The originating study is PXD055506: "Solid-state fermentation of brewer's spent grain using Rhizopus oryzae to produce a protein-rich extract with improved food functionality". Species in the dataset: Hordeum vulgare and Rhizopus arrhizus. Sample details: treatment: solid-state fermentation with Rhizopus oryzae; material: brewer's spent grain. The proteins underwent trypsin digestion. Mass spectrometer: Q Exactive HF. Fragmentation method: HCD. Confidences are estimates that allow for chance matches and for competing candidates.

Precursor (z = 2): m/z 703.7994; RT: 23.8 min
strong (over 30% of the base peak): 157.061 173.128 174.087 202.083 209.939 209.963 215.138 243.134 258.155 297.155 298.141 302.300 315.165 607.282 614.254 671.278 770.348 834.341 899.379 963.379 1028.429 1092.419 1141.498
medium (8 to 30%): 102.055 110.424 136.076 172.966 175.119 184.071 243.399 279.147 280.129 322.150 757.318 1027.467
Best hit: NSLEEYGYEM(ox)R
Posterior probability: 99%
Modifications: oxidation on M10 | Formula: C59H87N15O23S | Backbone bonds with an ion: 8 of 10 | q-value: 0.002 | Order taken from the database: N1-S2, Y8-E9
Fragment annotation: 175.119 y1, 322.150 y2, 614.254 y4, 671.278 y5, 834.341 y6, 963.379 y7, 1092.419 y8, 202.083 b2, 315.165 b3, 258.155 y2-CH4SO, 607.282 y5-CH4SO, 770.348 y6-CH4SO, 899.379 y7-CH4SO, 1028.429 y8-CH4SO, 184.071 b2-H2O, 297.155 b3-H2O, 298.141 b3-NH3, 174.087 a2, 215.138 internal-LE-CO, 243.134 internal-LE, 102.055 imm(E), 136.076 imm(Y)